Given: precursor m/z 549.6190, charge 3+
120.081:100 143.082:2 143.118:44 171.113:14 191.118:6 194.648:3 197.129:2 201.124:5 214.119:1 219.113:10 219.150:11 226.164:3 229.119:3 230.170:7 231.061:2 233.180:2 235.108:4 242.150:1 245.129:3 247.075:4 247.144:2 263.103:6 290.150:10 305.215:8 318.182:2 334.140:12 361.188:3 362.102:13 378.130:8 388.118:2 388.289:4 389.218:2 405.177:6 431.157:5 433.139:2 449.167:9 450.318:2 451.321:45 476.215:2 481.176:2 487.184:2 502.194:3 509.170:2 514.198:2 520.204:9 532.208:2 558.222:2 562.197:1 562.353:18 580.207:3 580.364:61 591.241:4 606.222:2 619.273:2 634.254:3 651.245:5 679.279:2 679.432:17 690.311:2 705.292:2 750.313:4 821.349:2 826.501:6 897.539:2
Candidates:
  AVMDDFAAFVEK(tmtpro) 99%
Calculated mass: 1645.8346 Da; Precursor mass error: +0.3 ppm; Share of listed intensity explained: 84%; Bonds covered: 8 of 11; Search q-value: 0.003; Protein match: Albumin (ALB, P02768); Location: 570-581; Protein's organism: Homo sapiens; Residues whose order the peaks leave open: A1-V2, M3-D5
Assigned peaks:
451.321: y(1)
226.164: y(1) 2+
580.364: y(2)
679.432: y(3)
826.501: y(4)
897.539: y(5)
171.113: b(2)
532.208: b(5)
679.279: b(6)
750.313: b(7)
821.349: b(8)
562.353: y(2)-H2O
514.198: b(5)-H2O
143.118: a(2)
143.082: internal-AA
191.118: internal-FA-CO
201.124: internal-VE-CO
219.113: internal-FA
219.150: internal-FV-CO
229.119: internal-VE
231.061: internal-DD
235.108: internal-DF-CO
247.075: internal-MD
247.144: internal-FV
263.103: internal-DF
290.150: internal-FAA
318.182: internal-AFV
334.140: internal-DFA
362.102: internal-MDD
378.130: internal-DDF
389.218: internal-AAFV
405.177: internal-DFAA
449.167: internal-DDFA
509.170: internal-MDDF
120.081: F immonium
305.215: whole tag

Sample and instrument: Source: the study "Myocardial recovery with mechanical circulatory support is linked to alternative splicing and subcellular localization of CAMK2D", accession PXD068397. Sample origin: Homo sapiens. For digestion, trypsin was used. The data come from Q Exactive HF-X. Processing: isotope clusters collapsed and converted to charge 1; other peaks left as measured.